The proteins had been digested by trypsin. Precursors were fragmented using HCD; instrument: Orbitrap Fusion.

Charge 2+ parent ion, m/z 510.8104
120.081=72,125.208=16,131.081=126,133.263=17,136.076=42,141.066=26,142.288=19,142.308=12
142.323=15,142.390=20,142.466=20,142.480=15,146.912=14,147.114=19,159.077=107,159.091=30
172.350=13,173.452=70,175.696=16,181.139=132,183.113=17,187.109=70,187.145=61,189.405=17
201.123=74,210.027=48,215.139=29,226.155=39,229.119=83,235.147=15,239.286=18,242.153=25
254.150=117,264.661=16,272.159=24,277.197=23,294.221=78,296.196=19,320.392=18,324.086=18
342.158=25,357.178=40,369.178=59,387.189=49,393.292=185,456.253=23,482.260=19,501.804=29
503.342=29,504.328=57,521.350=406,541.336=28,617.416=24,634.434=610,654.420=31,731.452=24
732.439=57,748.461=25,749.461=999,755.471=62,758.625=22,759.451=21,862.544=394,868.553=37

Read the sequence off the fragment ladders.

The precursor is at m/z 510.8104, its charge is 2+, and its neutral mass is 1019.606 Da.

y series, C-terminal residue first, counted from water plus a proton (19.018):
y1 181.139: +162.121 = R(+6.02)
y2 294.221: +113.082 = L/I
y3 393.292: +99.071 = V
y4 521.350: +128.058 = Q
y5 634.434: +113.084 = L/I
y6 749.461: +115.027 = D
y7 862.544: +113.083 = L/I
Gap from the last y ion to MH+: 158.07 = maybe A + S, or G + T; order not shown

b ions: N-terminus first, starting mass one proton (1.007):
b2 159.077: +158.070 = maybe A + S, or G + T; order not shown
b3 272.159: +113.082 = L/I
b4 387.189: +115.030 = D

Partial sequence: [158.070]LDLQVLR[+6.0201]. L stands for leucine or isoleucine, which have the same mass.

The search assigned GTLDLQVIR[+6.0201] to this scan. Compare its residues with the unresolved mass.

The gap of 158.070 is GT, calculated 158.069.
Peptide mass: 1019.607 Da (calculated).

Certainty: 99%
Assignments:
ion	m/z
a(2)	131.081
b(2)-H2O	141.066
b(2)	159.077
y(1)	181.139
internal TL-CO	187.145
internal LD-CO	201.123
internal TL	215.139
internal LD	229.119
b(3)-H2O	254.150
b(3)	272.159
y(2)-NH3	277.197
y(2)	294.221
internal DLQ	357.178
b(4)-H2O	369.178
b(4)	387.189
y(3)	393.292
b(5)-H2O	482.260
precursor-H2O++	501.804
y(4)-H2O	503.342
y(4)-NH3	504.328
y(4)	521.350
y(5)	634.434
y(6)-H2O	731.452
y(6)-NH3	732.439
y(6)	749.461
y(7)	862.544